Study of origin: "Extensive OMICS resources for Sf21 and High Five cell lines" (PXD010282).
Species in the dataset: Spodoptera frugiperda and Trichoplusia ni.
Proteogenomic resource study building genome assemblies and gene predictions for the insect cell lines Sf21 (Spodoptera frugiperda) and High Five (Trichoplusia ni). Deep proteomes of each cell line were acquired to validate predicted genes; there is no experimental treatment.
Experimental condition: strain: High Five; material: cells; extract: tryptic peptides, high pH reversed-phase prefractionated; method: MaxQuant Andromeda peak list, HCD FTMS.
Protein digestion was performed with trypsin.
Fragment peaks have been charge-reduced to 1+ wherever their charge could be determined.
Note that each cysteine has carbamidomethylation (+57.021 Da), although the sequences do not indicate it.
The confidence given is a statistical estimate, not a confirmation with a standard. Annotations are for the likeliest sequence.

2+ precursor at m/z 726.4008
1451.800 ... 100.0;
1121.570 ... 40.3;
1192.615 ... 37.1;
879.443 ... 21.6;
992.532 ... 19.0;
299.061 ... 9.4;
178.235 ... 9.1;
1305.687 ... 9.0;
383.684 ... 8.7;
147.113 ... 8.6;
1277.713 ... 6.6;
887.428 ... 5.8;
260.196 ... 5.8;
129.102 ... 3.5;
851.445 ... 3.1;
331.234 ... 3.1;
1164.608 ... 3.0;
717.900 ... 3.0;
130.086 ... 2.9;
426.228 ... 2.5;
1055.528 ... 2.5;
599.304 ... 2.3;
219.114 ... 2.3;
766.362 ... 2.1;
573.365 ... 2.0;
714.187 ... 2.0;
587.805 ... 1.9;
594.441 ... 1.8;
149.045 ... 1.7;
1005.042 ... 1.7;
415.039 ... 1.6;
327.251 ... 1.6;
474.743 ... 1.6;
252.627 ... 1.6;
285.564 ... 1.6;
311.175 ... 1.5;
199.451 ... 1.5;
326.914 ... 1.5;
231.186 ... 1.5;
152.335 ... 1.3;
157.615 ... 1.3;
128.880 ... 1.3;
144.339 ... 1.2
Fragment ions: precursor at 1451.800, b(9) at 1121.570, b(10) at 1192.615, b(7) at 879.443, b(8) at 992.532, b(11) at 1305.687, b(6)(2+) at 383.684, y(1) at 147.113, y(2) at 260.196, y(1)-H2O at 129.102, a(7) at 851.445, y(3) at 331.234, a(10) at 1164.608, precursor-NH3(2+) at 717.900, y(1)-NH3 at 130.086, b(6) at 766.362, y(5) at 573.365, b(10)-H2O(2+) at 587.805
Possible peptides:
1. THRENQILEALK, near certain, 99%
Formula: C62H106N20O20
Calculated monoisotopic mass: 1450.7892 Da
Backbone bonds with an ion: 6 of 11
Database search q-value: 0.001
Protein's organism: Trichoplusia ni
Observed mass: 1450.787 Da
Stretches of unproven order: T1-Q6